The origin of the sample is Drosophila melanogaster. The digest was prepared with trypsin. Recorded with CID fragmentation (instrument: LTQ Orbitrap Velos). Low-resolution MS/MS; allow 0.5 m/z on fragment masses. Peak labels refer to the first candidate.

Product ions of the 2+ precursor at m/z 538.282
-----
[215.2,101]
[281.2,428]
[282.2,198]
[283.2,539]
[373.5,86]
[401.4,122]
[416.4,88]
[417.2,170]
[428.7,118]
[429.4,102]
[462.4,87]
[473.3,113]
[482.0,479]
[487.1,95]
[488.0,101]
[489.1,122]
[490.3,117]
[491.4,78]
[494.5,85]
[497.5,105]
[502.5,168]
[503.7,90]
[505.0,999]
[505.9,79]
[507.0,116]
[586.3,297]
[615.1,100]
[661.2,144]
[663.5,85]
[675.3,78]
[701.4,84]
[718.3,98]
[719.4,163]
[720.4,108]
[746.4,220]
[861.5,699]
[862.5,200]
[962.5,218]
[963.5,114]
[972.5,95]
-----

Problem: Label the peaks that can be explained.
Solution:
- 215.2: b(2)
- 401.4: y(3)
- 482.0: y(8)++
- 586.3: y(5)
- 675.3: b(6)
- 746.4: y(6)
- 861.5: y(7)
- 862.5: y(7) iso1
- 962.5: y(8)
- 963.5: y(8) iso1

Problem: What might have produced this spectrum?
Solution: ITDC[+57.0215]GQLIR [0.99]

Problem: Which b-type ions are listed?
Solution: b2 and b6.

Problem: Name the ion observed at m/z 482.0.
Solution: The ion y(8)++ gives the peak at m/z 482.0; it corresponds to the last 8 residues (TDCGQLIR), charge 2+.

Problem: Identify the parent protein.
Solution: LD42267p (Dmel\CG10211, Q9VJ80), residues 1323 to 1331.

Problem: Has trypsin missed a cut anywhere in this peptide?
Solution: Zero.